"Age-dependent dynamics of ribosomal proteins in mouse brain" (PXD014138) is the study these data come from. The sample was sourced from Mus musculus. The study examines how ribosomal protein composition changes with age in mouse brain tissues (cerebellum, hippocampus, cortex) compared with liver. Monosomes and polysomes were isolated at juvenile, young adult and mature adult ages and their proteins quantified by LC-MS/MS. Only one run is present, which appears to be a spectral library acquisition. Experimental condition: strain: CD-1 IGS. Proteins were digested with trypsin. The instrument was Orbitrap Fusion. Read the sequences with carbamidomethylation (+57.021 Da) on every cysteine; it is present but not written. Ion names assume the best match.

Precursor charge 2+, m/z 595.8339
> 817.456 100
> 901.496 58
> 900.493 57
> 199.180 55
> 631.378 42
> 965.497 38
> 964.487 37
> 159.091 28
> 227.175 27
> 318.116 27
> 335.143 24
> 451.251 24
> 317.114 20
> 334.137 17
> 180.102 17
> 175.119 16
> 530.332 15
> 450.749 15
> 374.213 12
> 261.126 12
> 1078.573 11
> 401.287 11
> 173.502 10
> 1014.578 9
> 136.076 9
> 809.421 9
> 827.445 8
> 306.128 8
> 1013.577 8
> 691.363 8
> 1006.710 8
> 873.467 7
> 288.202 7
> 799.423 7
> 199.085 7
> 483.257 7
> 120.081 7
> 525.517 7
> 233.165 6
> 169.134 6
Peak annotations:
175.119 y1
288.202 y2
401.287 y3
530.332 y4
631.378 y5
817.456 y6
964.487 y7
227.175 b2
374.213 b3
900.493 y7-64
1013.577 y8-64
199.180 a2
261.126 internal-LM[+15.9949]
159.091 immonium W
901.496 y7-64 iso1
965.497 y7 iso1
1014.578 y8-64 iso1
Likeliest peptide: ILM[+15.9949]WTELIR (confidence 99%)
PTMs: oxidation on M3
Monoisotopic mass: 1189.6529 Da
Share of listed intensity explained: 67%
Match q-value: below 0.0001
Source protein: NADH dehydrogenase [ubiquinone] iron-sulfur protein 8, mitochondrial (Ndufs8, Q8K3J1)
Protein positions: 60-68
Order not fixed by the main ion series: none